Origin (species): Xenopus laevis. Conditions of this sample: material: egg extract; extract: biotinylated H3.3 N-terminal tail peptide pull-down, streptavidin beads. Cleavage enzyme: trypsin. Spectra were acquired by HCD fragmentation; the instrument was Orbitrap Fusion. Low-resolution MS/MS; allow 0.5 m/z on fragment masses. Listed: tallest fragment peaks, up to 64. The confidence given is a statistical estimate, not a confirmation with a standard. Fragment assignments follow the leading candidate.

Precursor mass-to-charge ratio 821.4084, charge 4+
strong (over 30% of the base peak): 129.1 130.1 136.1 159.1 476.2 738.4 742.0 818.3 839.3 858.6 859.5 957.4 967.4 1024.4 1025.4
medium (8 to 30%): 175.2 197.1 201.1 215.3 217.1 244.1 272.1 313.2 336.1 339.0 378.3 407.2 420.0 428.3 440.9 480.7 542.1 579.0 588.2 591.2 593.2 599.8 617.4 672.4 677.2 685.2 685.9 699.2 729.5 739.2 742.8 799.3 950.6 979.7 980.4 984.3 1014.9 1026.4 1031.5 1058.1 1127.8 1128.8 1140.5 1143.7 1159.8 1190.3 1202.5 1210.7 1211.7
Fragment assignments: 175.2 y1 | 476.2 y4 | 591.2 y5 | 738.4 y6 | 839.3 y7 | 967.4 y9 | 1024.4 y10 | 1210.7 y11 | 957.4 y17++ | 313.2 b3 | 440.9 b8++ | 685.2 b12++ | 742.0 b13++ | 858.6 b15++ | 159.1 imm. W | 1025.4 y10 isotope
Call: KIAPFVSHNFNNLFSLENWGGATFDVAMR, very strong
Elemental formula: C151H220N40O41S
Share of listed intensity explained: 38%
Cleavages seen: 13 of 28